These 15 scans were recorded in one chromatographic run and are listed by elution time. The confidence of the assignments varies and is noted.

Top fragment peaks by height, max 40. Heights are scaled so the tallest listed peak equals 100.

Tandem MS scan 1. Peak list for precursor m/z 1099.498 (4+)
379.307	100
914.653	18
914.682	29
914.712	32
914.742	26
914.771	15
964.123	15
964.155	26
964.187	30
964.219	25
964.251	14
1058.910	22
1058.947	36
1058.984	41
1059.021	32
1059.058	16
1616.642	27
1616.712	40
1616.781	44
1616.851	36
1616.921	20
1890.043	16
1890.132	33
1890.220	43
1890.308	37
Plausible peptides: no peptide assigned

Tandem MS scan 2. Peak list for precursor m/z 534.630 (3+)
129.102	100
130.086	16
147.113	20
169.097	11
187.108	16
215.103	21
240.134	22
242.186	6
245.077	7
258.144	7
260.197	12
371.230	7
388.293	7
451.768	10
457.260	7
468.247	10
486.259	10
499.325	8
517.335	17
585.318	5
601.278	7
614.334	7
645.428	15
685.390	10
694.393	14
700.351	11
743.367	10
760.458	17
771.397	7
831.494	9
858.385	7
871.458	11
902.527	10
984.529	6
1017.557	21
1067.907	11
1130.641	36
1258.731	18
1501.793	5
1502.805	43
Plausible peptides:
1. WERLWQLRTWK	0.75
2. something else	0.25
Labelled peaks:
129.10  y1-H2O
1130.64  y8
1017.56  y7
147.11  y1
130.09  y1-NH3
831.49  y6
771.40  b5
585.32  b4

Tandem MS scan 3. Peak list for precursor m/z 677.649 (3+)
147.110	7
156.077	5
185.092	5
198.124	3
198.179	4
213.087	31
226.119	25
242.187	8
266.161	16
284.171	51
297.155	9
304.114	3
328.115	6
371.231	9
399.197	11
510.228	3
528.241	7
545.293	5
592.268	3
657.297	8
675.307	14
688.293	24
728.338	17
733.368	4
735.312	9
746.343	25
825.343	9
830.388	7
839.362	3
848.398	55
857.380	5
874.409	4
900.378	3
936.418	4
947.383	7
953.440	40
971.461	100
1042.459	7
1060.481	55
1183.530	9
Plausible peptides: not identified

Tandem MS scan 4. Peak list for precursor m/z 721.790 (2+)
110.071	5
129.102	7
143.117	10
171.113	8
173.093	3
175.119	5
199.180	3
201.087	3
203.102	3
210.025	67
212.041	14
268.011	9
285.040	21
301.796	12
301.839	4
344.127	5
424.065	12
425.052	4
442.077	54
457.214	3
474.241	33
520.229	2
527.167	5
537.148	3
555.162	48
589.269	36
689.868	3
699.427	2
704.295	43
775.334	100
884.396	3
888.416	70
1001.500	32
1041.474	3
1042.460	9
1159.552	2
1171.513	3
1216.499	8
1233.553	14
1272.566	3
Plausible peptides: no reliable match

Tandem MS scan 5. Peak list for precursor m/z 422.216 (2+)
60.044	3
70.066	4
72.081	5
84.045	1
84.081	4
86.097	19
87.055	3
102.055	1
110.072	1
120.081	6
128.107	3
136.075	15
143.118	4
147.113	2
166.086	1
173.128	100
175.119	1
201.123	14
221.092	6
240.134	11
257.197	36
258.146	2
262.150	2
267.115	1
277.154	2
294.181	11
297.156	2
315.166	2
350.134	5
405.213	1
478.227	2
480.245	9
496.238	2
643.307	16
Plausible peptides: unassigned

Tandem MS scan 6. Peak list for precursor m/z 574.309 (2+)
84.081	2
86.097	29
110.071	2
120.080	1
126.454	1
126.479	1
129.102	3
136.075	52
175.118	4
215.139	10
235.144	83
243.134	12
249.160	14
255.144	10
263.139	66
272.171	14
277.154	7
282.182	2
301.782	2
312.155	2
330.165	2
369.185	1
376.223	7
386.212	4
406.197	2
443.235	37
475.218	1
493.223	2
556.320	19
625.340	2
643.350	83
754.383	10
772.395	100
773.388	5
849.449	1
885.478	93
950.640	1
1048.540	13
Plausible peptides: not identified

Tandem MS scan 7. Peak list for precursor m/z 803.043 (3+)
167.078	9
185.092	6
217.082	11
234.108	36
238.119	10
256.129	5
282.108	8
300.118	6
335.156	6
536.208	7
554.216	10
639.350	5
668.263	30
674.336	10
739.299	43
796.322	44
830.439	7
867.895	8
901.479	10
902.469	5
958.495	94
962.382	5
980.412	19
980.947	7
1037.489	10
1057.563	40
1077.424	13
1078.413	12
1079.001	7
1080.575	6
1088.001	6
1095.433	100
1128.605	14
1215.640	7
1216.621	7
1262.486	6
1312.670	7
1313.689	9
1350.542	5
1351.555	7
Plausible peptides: no peptide assigned

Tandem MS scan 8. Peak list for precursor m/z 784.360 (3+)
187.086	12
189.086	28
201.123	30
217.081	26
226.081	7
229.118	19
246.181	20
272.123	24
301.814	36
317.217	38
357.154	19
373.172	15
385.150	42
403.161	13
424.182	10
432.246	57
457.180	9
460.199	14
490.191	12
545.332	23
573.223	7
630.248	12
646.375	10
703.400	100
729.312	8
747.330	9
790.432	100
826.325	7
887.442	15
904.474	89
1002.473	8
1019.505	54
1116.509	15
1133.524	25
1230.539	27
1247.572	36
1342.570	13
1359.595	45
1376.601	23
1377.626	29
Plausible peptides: no reliable match

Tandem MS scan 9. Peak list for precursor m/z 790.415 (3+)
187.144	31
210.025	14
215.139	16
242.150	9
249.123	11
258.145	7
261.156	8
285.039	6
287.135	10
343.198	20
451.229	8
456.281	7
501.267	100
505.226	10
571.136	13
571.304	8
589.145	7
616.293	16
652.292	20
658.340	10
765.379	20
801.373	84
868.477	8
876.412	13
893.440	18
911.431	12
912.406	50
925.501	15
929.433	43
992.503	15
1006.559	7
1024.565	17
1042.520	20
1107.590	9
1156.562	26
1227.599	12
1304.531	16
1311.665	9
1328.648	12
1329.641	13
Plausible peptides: no peptide assigned

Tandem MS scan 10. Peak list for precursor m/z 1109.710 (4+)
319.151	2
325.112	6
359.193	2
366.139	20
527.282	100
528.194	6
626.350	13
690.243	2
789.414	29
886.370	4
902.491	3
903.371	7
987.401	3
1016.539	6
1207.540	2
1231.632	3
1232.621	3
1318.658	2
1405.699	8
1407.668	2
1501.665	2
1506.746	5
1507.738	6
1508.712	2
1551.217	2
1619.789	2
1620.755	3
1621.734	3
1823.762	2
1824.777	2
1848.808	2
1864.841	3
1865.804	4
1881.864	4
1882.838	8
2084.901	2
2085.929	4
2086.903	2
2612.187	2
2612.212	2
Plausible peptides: unknown

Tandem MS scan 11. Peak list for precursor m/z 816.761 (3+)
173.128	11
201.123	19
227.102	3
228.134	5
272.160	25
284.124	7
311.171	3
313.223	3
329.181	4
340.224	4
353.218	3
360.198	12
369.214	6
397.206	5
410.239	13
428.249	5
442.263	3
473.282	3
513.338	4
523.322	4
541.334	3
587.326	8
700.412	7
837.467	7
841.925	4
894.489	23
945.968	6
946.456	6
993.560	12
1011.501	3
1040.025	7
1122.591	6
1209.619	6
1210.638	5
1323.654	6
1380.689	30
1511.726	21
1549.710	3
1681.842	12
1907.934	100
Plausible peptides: no peptide assigned

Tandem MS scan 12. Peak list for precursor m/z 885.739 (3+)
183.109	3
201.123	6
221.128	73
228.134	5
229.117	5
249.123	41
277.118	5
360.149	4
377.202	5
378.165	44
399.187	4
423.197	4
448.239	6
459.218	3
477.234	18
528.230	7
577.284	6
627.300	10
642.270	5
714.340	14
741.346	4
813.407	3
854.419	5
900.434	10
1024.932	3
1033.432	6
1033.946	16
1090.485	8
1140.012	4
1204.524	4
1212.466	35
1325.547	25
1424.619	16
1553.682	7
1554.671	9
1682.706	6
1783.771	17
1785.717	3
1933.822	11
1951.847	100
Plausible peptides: not identified

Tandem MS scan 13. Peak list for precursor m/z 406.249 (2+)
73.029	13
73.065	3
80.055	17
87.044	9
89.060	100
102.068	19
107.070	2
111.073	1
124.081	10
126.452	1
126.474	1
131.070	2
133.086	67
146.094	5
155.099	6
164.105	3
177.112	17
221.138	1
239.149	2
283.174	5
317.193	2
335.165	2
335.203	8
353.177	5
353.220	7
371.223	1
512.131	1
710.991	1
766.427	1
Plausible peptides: no reliable match

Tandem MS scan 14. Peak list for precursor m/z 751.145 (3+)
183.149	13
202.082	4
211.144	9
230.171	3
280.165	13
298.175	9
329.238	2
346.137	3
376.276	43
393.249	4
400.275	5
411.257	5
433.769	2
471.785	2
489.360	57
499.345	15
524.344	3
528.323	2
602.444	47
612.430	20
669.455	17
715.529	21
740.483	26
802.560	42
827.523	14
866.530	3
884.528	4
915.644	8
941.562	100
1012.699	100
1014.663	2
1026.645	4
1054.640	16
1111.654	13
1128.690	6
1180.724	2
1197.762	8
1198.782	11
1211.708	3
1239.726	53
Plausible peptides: no peptide assigned

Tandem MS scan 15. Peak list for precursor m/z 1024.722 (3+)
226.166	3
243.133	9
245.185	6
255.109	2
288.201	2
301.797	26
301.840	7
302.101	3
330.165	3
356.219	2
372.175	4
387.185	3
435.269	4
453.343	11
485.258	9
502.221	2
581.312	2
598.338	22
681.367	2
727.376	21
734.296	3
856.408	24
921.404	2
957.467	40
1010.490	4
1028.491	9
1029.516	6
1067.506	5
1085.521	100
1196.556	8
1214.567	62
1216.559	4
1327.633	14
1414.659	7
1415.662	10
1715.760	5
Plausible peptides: no peptide assigned

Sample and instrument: This sample is of Sordaria macrospora origin. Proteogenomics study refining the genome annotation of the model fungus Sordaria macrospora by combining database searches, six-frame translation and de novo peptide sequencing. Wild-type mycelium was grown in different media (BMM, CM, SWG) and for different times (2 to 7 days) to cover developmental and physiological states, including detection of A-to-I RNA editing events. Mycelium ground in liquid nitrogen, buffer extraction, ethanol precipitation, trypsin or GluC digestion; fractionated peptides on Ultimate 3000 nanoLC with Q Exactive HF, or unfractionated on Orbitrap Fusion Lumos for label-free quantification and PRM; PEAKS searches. Recorded for this sample: strain: R19027 (wild type); genotype: wild type; genome: PRJNA391581; material: mycelium; time: 7 days; medium: BMM liquid medium; method: trypsin digestion, pH 8. Proteolytic enzyme: trypsin.